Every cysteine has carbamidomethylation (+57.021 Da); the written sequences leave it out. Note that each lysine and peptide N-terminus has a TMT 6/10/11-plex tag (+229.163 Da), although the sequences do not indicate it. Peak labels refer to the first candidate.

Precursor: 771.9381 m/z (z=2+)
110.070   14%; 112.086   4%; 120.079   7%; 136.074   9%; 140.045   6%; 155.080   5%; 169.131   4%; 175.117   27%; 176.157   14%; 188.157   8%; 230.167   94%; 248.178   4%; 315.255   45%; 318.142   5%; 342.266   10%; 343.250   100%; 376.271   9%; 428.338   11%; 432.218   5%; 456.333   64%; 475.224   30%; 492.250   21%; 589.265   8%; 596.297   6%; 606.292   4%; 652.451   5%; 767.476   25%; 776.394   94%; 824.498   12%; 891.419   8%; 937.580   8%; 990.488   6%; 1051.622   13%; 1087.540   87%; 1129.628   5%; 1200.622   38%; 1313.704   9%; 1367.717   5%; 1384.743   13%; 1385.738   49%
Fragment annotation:
175.117,y1 +R
492.250,y4 +PGY
606.292,y5 +N
776.394,y7 +GL
891.419,y8 +D
990.488,y9 +V
1087.540,y10 +P
1200.622,y11 +L
343.250,b1 +I
456.333,b2 +L
652.451,b4 +PV
767.476,b5 +D
824.498,b6 +G
937.580,b7 +L
1051.622,b8 +N
475.224,y4-17
589.265,y5-17
315.255,a1
428.338,a2
155.080,internal PG
318.142,internal PGY
596.297,internal PVDGLN
112.086,Imm-R-17
136.074,Imm-Y
230.167,intact tag
Likeliest peptide: ILPVDGLNPGYR
Posterior probability: 99%
Competing matches: none close
Monoisotopic mass: 1541.8769 Da
Mass error: -9.9 ppm
Matched intensity: 82%
Cleavages seen: 9 of 11
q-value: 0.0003
From protein: Phosphoinositide phospholipase C (NEMVEDRAFT_v1g174, A7RXP6)
Protein positions: 671-682
Taxon: Nematostella vectensis
Measured neutral mass: 1541.862 Da
Order not shown by the fragments: P9-Y11

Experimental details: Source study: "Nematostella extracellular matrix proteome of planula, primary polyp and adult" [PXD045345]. Origin (species): Nematostella vectensis. The sample: material: decellularized mesoglea (extracellular matrix). Protein digestion was performed with trypsin. Acquisition was done on Q Exactive.